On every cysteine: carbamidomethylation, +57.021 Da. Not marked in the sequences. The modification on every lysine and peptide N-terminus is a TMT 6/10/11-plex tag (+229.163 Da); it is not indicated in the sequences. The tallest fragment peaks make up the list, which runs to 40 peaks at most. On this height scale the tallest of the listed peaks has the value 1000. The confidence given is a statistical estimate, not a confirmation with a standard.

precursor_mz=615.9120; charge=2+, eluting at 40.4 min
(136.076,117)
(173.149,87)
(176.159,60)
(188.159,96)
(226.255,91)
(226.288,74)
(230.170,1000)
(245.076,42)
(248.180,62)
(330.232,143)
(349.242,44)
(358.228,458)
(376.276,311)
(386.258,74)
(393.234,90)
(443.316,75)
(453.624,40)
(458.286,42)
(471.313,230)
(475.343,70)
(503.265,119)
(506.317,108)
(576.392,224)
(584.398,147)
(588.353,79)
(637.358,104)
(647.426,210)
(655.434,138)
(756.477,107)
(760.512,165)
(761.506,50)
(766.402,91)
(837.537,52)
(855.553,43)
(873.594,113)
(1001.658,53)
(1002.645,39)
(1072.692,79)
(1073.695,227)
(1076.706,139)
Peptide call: QILATVK
Probability correct: 0.90
Alternative assignments: QIIATVK, probability 0.05
PTMs: only the fixed ones; Molecular formula: C51[13C]8H105N11[15N]2O14; Matched intensity: 63%; Observed mass: 1229.809 Da; Order taken from the database: none
Labelled peaks (top candidate): 230.17: intact tag; 330.23: a1; 358.23: b1; 376.28: y1; 443.32: a2; 471.31: b2; 475.34: y2; 576.39: y3; 584.40: b3; 647.43: y4; 655.43: b4; 756.48: b5; 760.51: y5; 837.54: b6-H2O; 855.55: b6; 873.59: y6

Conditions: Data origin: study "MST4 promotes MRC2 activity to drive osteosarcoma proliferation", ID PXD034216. Sample species: Homo sapiens. The sample: strain: SaOS-2; material: osteosarcoma cells; tmt mix: MST4 overexpression and empty vector control, three replicates each. The protein sample was treated with trypsin for digestion. The spectra come from Orbitrap Fusion, and fragmentation was by HCD.